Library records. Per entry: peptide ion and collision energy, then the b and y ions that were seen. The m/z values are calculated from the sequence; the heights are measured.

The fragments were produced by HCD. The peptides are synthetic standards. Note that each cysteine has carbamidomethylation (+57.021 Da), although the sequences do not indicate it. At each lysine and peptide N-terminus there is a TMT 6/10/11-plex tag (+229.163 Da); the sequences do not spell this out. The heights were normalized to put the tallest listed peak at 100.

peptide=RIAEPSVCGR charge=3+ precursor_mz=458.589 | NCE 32
(175.119, 13%) y1,(193.639, 8%) b1^2,(232.140, 4%) y2,(250.181, 2%) b2^2
(285.700, 7%) b3^2,(338.166, 22%) y6^2,(350.221, 56%) b4^2,(386.271, 2%) b1
(392.171, 19%) y3,(398.748, 6%) b5^2,(442.264, 24%) b6^2,(491.239, 17%) y4
(491.798, 16%) b7^2,(570.393, 3%) b3,(571.813, 15%) b8^2,(578.271, 36%) y5
(600.324, 9%) b9^2,(675.324, 100%) y6,(699.435, 8%) b4,(804.367, 4%) y7
(875.404, 5%) y8,(883.520, 6%) b6,(982.588, 2%) b7,(988.488, 4%) y9

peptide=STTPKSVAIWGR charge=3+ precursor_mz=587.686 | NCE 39
(175.119, 38%) y1,(232.140, 7%) y2,(317.202, 15%) b1,(418.220, 7%) y3
(418.250, 8%) b2,(487.308, 15%) b5^2,(519.298, 25%) b3,(530.824, 22%) b6^2
(573.353, 41%) y8^2,(580.358, 45%) b7^2,(602.341, 14%) y5,(615.877, 100%) b8^2
(621.880, 43%) y9^2,(672.419, 56%) b9^2,(701.409, 8%) y6,(722.927, 14%) y11^2
(765.458, 6%) b10^2,(788.441, 13%) y7,(793.969, 21%) b11^2,(1242.752, 4%) y9

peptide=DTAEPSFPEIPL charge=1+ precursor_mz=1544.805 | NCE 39
(229.155, 10%) y2,(345.197, 26%) b1,(446.245, 28%) b2,(517.282, 49%) b3
(646.325, 100%) b4,(743.377, 13%) b5,(830.409, 23%) b6,(977.478, 14%) b7
(1203.573, 7%) b9

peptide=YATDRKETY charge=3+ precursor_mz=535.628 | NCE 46
(182.081, 43%) y1,(283.129, 14%) y2,(393.234, 99%) b1,(418.727, 12%) b5^2
(463.269, 28%) y5^2,(464.271, 93%) b2,(565.318, 36%) b3,(571.306, 12%) y7^2
(606.825, 23%) y8^2,(680.345, 100%) b4,(769.429, 30%) y4,(836.446, 38%) b5

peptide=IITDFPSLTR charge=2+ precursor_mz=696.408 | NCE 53
(175.119, 100%) y1,(276.167, 16%) y2,(287.171, 1%) y5^2,(343.254, 87%) b1
(389.251, 6%) y3,(456.338, 25%) b2,(476.283, 3%) y4,(557.386, 8%) b3
(573.336, 10%) y5,(672.413, 76%) b4,(720.404, 23%) y6,(819.481, 7%) b5
(916.534, 1%) b6

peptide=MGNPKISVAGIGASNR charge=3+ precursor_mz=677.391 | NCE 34
(175.119, 100%) y1,(361.211, 26%) b1,(418.232, 9%) b2,(447.231, 9%) y4
(493.797, 49%) b5^2,(504.252, 20%) y5,(532.275, 34%) b3,(550.339, 43%) b6^2
(593.855, 51%) b7^2,(617.337, 26%) y6,(643.389, 49%) b8^2,(674.358, 34%) y7
(678.907, 43%) b9^2,(707.418, 49%) b10^2,(745.395, 46%) y8,(749.949, 51%) y13^2
(763.960, 29%) b11^2,(792.471, 23%) b12^2,(806.970, 9%) y14^2,(827.989, 9%) b13^2
(835.481, 31%) y15^2,(844.464, 20%) y9,(871.505, 11%) b14^2,(928.527, 40%) b15^2
(931.496, 34%) y10,(1044.580, 14%) y11

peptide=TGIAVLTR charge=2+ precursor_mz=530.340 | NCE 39
(175.119, 88%) y1,(276.167, 10%) y2,(331.218, 16%) b1,(336.724, 1%) y6^2
(388.239, 16%) b2,(389.251, 10%) y3,(488.319, 6%) y4,(501.323, 33%) b3
(559.356, 15%) y5,(572.361, 100%) b4,(671.429, 83%) b5,(672.440, 26%) y6
(729.462, 21%) y7,(784.513, 26%) b6,(885.561, 12%) b7

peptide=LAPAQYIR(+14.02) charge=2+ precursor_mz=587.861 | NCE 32
(189.135, 95%) y1,(302.219, 3%) y2,(343.254, 83%) b1,(381.219, 4%) y6^2
(414.291, 100%) b2,(465.282, 5%) y3,(582.381, 21%) b4,(593.341, 5%) y4
(664.378, 3%) y5,(710.440, 71%) b5,(761.430, 99%) y6,(832.468, 81%) y7
(873.503, 64%) b6,(986.587, 38%) b7

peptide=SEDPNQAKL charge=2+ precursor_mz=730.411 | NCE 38
(317.202, 12%) b1,(446.245, 16%) b2,(489.360, 16%) y2,(560.397, 11%) y3
(561.272, 100%) b3,(664.864, 3%) b8^2,(688.456, 5%) y4,(772.367, 4%) b5
(802.498, 3%) y5,(899.551, 31%) y6,(971.463, 4%) b7,(1014.578, 2%) y7

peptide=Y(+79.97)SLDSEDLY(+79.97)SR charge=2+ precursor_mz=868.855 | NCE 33
(175.119, 36%) y1,(262.151, 21%) y2,(473.200, 34%) b1,(505.181, 19%) y3
(560.232, 17%) b2,(618.265, 100%) y4,(673.316, 16%) b3,(733.292, 25%) y5
(788.343, 100%) b4,(862.334, 7%) y6,(875.375, 9%) b5,(949.366, 80%) y7
(1004.418, 15%) b6,(1064.393, 15%) y8,(1119.444, 64%) b7,(1177.477, 6%) y9
(1232.529, 14%) b8,(1264.509, 15%) y10,(1475.558, 6%) b9,(1562.590, 7%) b10